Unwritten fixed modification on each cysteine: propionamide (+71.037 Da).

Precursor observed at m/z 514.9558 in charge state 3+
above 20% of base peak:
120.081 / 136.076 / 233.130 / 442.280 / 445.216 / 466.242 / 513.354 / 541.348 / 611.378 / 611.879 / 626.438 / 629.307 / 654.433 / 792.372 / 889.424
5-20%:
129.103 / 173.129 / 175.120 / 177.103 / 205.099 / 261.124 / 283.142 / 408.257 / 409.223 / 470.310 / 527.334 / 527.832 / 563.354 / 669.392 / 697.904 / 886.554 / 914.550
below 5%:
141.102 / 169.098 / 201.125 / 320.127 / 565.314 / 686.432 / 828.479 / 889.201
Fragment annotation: Imm-Y = 136.076; y1 = 175.120; int(PY-28) = 233.130; int(PY) = 261.124; y3 = 409.223; b4 = 442.280; y7^2 = 445.216; y4 = 466.242; a5 = 513.354; b5 = 541.348; a6 = 626.438; y5 = 629.307; b6 = 654.433; y6 = 792.372; a8 = 886.554; y7 = 889.424; b8 = 914.550
Proposed sequence: RITAVLPYYGYAR, probability 99%
Modifications: none
Formula: C73H111N19O18
Mass error: +6.6 ppm
Matched intensity: 68%
Bond coverage: 8 of 12
Observed mass: 1541.846 Da
Order not fixed by the main ion series: R1-A4, Y11-A12

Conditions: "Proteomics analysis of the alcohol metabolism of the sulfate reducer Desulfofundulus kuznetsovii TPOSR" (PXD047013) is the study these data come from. The biological material was derived from Desulfofundulus sp. TPOSR. Sample details: strain: TPOSR (DSM 110707); genome: GCF_011393055.1; material: cells; treatment: lactate (20 mM) as electron donor; time: mid-exponential phase. The proteins had been digested by trypsin. Spectra were acquired by HCD fragmentation; the instrument was Orbitrap Exploris 480.